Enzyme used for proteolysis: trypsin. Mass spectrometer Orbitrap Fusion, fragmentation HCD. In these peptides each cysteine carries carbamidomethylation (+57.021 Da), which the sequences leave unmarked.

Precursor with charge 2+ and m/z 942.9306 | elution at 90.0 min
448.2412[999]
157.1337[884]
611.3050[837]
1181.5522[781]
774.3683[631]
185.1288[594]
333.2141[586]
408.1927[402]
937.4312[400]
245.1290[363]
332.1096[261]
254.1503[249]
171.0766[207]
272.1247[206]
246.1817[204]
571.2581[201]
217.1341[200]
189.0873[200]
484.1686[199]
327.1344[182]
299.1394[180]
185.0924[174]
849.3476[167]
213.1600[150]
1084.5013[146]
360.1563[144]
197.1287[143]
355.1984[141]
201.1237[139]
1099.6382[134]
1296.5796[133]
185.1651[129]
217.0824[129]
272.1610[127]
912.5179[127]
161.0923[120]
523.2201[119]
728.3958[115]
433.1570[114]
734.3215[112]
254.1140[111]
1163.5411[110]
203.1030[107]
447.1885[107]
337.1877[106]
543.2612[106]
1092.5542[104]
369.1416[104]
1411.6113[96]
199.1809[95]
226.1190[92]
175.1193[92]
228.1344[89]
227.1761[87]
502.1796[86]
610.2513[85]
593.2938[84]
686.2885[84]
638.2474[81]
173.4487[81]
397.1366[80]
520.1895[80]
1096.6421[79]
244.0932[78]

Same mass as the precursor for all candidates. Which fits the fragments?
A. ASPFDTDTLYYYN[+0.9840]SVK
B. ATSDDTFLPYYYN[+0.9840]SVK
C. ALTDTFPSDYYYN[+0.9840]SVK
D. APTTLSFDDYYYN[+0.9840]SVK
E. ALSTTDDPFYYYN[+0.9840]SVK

Candidate E.

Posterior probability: 0.99
Ions assigned: 246.1817 -> y2, 333.2141 -> y3, 448.2412 -> y4, 611.3050 -> y5, 774.3683 -> y6, 937.4312 -> y7, 1084.5013 -> y8, 1181.5522 -> y9, 1296.5796 -> y10, 1411.6113 -> y11, 185.1288 -> b2, 272.1610 -> b3, 593.2938 -> y5-H2O, 1163.5411 -> y9-H2O, 254.1503 -> b3-H2O, 355.1984 -> b4-H2O, 157.1337 -> a2, 161.0923 -> int ST-CO, 171.0766 -> int ST-H2O, 185.0924 -> int TT-H2O, 189.0873 -> int ST, 201.1237 -> int LS, 203.1030 -> int TT, 217.0824 -> int TD, 217.1341 -> int PF-CO, 245.1290 -> int PF, 299.1394 -> int YY-CO, 327.1344 -> int YY, 332.1096 -> int TDD, 360.1563 -> int DPF, 408.1927 -> int PFY, 433.1570 -> int TTDD, 523.2201 -> int DPFY, 571.2581 -> int PFYY, 734.3215 -> int PFYYY, 849.3476 -> int PFYYYN[+0.9840]